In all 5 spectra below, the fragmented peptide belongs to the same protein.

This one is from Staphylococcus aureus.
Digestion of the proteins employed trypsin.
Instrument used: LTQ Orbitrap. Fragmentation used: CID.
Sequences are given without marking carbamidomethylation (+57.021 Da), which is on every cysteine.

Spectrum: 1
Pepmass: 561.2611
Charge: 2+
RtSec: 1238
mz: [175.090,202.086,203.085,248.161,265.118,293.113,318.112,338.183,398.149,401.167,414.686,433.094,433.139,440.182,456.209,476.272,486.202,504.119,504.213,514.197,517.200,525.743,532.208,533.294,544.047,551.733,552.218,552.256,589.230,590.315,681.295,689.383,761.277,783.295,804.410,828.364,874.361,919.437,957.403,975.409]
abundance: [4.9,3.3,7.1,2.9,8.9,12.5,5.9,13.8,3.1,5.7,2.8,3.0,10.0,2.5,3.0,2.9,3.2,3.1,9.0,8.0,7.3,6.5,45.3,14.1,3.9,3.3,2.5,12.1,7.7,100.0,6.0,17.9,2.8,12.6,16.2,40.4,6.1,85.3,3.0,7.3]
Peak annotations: 248.16 is y2, 476.27 is y4, 533.29 is y5, 590.32 is y6, 689.38 is y7, 804.41 is y8, 919.44 is y9, 525.74 is y10^2+, 203.09 is b2, 318.11 is b3, 433.14 is b4, 532.21 is b5, 589.23 is b6, 761.28 is b8, 874.36 is b9, 975.41 is b10, 514.20 is b5-18, 957.40 is b10-18, 175.09 is a2, 504.21 is a5, 552.26 is parent-18^2+
Top candidate: AMDDVGGDITK [confident]

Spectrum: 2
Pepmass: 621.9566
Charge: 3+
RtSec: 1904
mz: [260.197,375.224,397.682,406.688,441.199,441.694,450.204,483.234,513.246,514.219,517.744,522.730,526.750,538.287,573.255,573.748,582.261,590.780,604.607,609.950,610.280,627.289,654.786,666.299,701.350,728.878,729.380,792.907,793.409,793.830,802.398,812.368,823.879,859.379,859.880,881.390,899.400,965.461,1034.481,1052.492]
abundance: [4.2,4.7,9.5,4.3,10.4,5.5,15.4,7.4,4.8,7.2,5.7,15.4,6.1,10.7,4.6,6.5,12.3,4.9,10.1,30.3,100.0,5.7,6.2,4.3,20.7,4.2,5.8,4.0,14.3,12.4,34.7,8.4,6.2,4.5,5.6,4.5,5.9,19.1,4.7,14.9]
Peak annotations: 260.20 is y2, 375.22 is y3, 538.29 is y4, 701.35 is y5, 802.40 is y6, 965.46 is y7, 483.23 is y7^2+, 1052.49 is y8, 526.75 is y8^2+, 590.78 is y9^2+, 513.25 is b4, 627.29 is b5, 812.37 is b7, 406.69 is b7^2+, 899.40 is b8, 450.20 is b8^2+, 582.26 is b10^2+, 859.38 is b14^2+, 1034.48 is y8-18, 517.74 is y8-18^2+, 610.28 is y10-18^2+, 666.30 is b6-18, 397.68 is b7-18^2+, 881.39 is b8-18, 441.20 is b8-18^2+, 441.69 is b8-17^2+, 522.73 is b9-18^2+, 573.26 is b10-18^2+, 573.75 is b10-17^2+, 654.79 is b11-18^2+, 793.83 is b13-18^2+, 859.88 is b14^2+ isotope
Top candidate: HFDLNGQSYTYYDLK [confident]

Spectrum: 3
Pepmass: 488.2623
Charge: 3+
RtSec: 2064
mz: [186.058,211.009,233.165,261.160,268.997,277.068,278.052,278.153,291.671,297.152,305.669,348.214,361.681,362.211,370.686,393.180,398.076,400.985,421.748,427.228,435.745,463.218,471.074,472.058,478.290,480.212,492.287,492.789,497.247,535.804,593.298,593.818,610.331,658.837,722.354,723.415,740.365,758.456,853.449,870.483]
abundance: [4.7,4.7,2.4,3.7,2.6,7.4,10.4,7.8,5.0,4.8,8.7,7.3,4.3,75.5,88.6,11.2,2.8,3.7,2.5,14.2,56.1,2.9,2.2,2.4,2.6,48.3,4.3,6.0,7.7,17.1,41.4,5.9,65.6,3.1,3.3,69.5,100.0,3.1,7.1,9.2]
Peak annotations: 278.15 is y2, 393.18 is y3, 480.21 is y4, 593.30 is y5, 297.15 is y5^2+, 740.37 is y6, 370.69 is y6^2+, 853.45 is y7, 427.23 is y7^2+, 497.25 is b4, 610.33 is b5, 305.67 is b5^2+, 723.42 is b6, 362.21 is b6^2+, 870.48 is b7, 435.75 is b7^2+, 492.29 is b8^2+, 535.80 is b9^2+, 658.84 is b11^2+, 722.35 is y6-18, 361.68 is y6-18^2+, 233.17 is int IF-28, 261.16 is int IF, 463.22 is int FLSD
Top candidate: RPQDLIFLSDMK [confident]

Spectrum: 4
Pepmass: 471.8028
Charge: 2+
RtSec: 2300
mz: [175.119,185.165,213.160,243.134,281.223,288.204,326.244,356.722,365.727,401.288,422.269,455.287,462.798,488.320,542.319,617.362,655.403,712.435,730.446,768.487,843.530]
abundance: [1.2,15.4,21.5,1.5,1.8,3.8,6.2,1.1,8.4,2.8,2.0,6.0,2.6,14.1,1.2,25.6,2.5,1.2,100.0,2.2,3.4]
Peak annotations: 175.12 is y1, 288.20 is y2, 401.29 is y3, 488.32 is y4, 617.36 is y5, 730.45 is y6, 365.73 is y6^2+, 843.53 is y7, 422.27 is y7^2+, 213.16 is b2, 326.24 is b3, 455.29 is b4, 542.32 is b5, 655.40 is b6, 768.49 is b7, 712.44 is y6-18, 356.72 is y6-18^2+, 185.17 is a2, 462.80 is parent-18^2+, 243.13 is int LE
Top candidate: VLLESLLR [confident]

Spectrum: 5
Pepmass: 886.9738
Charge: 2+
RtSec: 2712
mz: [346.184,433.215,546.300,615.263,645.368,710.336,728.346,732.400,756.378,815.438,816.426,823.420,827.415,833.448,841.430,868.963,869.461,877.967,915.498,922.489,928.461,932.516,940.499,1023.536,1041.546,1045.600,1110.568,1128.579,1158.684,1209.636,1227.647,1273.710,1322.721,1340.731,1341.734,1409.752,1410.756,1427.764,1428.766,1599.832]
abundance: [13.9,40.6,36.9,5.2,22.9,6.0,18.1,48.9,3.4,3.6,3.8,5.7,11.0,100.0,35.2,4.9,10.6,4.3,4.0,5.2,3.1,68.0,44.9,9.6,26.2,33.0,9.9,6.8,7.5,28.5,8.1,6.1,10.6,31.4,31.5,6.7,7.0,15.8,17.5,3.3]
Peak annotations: 346.18 is y3, 433.22 is y4, 546.30 is y5, 645.37 is y6, 732.40 is y7, 833.45 is y8, 932.52 is y9, 1045.60 is y10, 1158.68 is y11, 1273.71 is y12, 615.26 is b6, 728.35 is b7, 841.43 is b8, 940.50 is b9, 1041.55 is b10, 1128.58 is b11, 1227.65 is b12, 1340.73 is b13, 1427.76 is b14, 815.44 is y8-18, 816.43 is y8-17, 915.50 is y9-17, 710.34 is b7-18, 823.42 is b8-18, 922.49 is b9-18, 1023.54 is b10-18, 1110.57 is b11-18, 1209.64 is b12-18, 1322.72 is b13-18, 1409.75 is b14-18, 877.97 is parent-18^2+, 1341.73 is b13 isotope, 1410.76 is b14-18 isotope, 1428.77 is b14 isotope
Top candidate: AIADEDLLVTSVLSGNR [confident]

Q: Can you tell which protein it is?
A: Aconitate hydratase A (acnA, P63433).

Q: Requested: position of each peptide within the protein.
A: HFDLNGQSYTYYDLK (12-26), VLLESLLR (45-52), AMDDVGGDITK (106-116), RPQDLIFLSDMK (380-391), AIADEDLLVTSVLSGNR (526-542).

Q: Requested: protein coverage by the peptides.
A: They account for 63 of the protein's 901 residues (7%).